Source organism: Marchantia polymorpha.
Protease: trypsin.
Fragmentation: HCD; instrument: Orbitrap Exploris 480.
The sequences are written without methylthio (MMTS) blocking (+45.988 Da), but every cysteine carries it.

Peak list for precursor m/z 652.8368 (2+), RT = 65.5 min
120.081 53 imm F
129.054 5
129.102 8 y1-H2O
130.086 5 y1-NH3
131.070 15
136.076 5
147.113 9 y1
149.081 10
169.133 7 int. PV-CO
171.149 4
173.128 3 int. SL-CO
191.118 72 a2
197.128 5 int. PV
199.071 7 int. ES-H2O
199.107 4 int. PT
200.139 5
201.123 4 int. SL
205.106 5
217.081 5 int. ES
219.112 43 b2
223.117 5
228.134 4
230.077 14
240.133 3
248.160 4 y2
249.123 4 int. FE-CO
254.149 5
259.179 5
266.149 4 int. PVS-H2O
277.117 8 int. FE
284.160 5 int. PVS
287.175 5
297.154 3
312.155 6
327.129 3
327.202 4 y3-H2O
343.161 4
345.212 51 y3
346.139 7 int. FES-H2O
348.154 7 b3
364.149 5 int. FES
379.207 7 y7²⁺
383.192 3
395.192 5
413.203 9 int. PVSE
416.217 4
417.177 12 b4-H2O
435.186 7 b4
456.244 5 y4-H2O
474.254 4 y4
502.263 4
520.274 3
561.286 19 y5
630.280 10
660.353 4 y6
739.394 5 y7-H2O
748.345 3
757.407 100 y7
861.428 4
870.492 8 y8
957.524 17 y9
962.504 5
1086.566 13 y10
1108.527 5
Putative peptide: AFESLPVSEPTK
Match probability: 99%
Modifications: none
Formula: C59H93N13O20
Matched intensity: 78%
Backbone bonds with an ion: 10 of 11
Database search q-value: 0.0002
From protein: ATP-dependent RNA helicase (AXG93_4875s1170, A0A176WML7)
Taxon: Marchantia polymorpha
Specificity: one end was not made by the enzyme